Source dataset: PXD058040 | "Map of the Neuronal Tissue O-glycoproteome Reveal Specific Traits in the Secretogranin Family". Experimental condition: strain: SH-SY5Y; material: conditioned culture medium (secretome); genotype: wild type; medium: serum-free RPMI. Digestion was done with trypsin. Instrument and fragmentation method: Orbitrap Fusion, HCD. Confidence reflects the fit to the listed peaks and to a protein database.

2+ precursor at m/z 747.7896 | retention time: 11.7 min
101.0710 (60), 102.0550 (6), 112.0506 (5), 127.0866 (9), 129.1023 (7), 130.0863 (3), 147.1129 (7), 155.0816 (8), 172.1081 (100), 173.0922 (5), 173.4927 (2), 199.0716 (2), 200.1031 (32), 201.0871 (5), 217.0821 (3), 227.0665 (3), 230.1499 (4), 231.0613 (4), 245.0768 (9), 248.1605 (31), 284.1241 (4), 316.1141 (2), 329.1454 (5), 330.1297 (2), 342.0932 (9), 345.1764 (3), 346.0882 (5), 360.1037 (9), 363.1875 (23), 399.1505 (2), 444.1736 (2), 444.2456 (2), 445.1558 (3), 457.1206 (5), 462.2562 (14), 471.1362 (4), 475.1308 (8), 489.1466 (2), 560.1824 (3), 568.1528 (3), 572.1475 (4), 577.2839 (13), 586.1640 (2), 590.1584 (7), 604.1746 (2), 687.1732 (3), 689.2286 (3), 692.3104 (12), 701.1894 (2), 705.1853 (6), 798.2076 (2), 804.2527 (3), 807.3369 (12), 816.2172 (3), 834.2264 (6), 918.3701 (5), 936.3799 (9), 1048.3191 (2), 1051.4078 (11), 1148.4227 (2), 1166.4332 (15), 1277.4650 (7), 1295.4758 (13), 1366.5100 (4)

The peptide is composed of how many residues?
13 residues long.

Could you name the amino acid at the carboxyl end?
K, lysine.

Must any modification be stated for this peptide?
Yes. To be listed: carbamidomethylation on the N-terminus.

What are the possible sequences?
[+57.0215]-AAEDDEDDDVDTK
Chance of being right: 85%

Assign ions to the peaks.
mz,ion
101.0710,a1
102.0550,imm(E)
129.1023,y1-H2O
130.0863,y1-NH3
147.1129,y1
172.1081,a2
173.0922,int(AE-CO)
199.0716,int(DT-H2O)
200.1031,b2
201.0871,int(AE)
217.0821,int(DT)
227.0665,int(ED-H2O)
230.1499,y2-H2O
231.0613,int(DD)
245.0768,int(ED)
248.1605,y2
316.1141,int(AED)
329.1454,b3
330.1297,int(DDV)
342.0932,int(EDD-H2O)
345.1764,y3-H2O
346.0882,int(DDD)
360.1037,int(EDD)
363.1875,y3
444.1736,b4
444.2456,y4-H2O
445.1558,int(DDDV)
462.2562,y4
475.1308,int(DDED)
489.1466,int(EDDE)
577.2839,y5
692.3104,y6
807.3369,y7
918.3701,y8-H2O
936.3799,y8
1051.4078,y9
1148.4227,y10-H2O
1166.4332,y10
1277.4650,y11-H2O
1295.4758,y11
1366.5100,y12

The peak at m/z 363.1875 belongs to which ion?
Assignment for m/z 363.1875: y3, i.e. the last 3 residues (DTK), charge 1+.